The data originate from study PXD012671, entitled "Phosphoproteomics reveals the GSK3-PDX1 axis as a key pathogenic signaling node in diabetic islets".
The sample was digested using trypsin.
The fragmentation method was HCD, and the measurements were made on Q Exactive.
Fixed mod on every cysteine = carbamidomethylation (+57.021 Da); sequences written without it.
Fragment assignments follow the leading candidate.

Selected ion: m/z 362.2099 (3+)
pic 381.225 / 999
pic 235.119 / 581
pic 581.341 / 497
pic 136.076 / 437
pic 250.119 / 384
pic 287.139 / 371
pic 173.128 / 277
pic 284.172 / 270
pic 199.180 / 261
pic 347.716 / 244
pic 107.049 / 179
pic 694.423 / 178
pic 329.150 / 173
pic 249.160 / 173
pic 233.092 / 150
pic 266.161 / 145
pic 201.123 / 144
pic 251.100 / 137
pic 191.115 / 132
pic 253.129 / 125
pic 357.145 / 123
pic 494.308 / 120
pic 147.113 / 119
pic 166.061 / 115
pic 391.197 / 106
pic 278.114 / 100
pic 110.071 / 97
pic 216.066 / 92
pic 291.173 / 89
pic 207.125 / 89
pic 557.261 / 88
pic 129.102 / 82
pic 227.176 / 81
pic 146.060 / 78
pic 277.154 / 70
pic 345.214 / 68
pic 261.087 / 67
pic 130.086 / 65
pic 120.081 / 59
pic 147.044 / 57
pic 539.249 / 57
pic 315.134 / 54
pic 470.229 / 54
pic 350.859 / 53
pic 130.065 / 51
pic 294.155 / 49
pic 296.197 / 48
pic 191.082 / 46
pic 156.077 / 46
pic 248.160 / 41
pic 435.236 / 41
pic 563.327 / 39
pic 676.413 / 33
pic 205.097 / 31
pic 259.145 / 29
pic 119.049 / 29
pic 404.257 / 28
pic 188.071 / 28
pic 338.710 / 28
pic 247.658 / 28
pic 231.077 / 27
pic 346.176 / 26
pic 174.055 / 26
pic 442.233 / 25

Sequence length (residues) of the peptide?
Length: 9 residues.

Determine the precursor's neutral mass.
1083.608 Da, which is the difference m/z − 1.00728 multiplied by 3.

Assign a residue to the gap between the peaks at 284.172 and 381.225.
The spacing of 97.053 matches proline (P), whose residue mass is 97.053.

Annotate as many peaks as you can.
y1 +K = 147.113; y2 +H = 284.172; y3 +P = 381.225; y3^2 = 191.115; y4 +L = 494.308; y4^2 = 247.658; y5 +S = 581.341; y5^2 = 291.173; y6 +L = 694.423; y6^2 = 347.716; y7^2 +L = 404.257; b2 +NY = 278.114; b3 +L = 391.197; y1-18 = 129.102; y1-17 = 130.086; y2-18 = 266.161; y5-18 = 563.327; y6-18 = 676.413; y6-18^2 = 338.710; b2-17 = 261.087; a2 = 250.119; int(LS-28) = 173.128; int(LL-28) = 199.180; int(LS) = 201.123; int(PH-28) = 207.125; int(LL) = 227.176; int(PH) = 235.119; int(YL-28) = 249.160; int(YL) = 277.154; int(SLPH) = 435.236; immonium H = 110.071; immonium Y = 136.076

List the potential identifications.
NYLLSLPHK (prob. 99%)